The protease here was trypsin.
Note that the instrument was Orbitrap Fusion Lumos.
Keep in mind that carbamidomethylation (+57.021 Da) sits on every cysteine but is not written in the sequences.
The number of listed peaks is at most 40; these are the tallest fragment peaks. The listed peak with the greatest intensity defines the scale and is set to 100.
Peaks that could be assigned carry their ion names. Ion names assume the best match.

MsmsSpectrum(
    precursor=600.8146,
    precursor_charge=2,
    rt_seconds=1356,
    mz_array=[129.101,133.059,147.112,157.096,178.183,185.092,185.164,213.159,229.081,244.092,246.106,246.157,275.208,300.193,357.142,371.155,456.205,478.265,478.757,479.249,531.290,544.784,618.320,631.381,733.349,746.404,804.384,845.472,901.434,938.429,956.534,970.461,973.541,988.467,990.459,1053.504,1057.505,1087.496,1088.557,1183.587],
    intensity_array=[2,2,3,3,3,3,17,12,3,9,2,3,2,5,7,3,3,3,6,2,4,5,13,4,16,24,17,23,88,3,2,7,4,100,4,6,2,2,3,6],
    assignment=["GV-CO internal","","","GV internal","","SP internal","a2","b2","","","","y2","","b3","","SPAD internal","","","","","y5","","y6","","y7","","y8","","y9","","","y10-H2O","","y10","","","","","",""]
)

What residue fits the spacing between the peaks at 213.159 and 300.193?
Observed difference: 87.034. Matching residue: serine (S). Residue mass: 87.032.

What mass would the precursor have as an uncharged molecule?
In daltons, 1199.615, from (m/z − 1.00728) × 2.

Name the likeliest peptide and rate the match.
LVSPADSGVEAR
Confidence in the match: almost certain, 99%

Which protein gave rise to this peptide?
Limpet, isoform P (Lmpt, M9PFX9), residues 87 to 98.

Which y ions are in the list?
y2, y5, y6, y7, y8, y9 and y10.

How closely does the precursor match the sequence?
Error 0.0 ppm vs. calculated m/z 600.8146.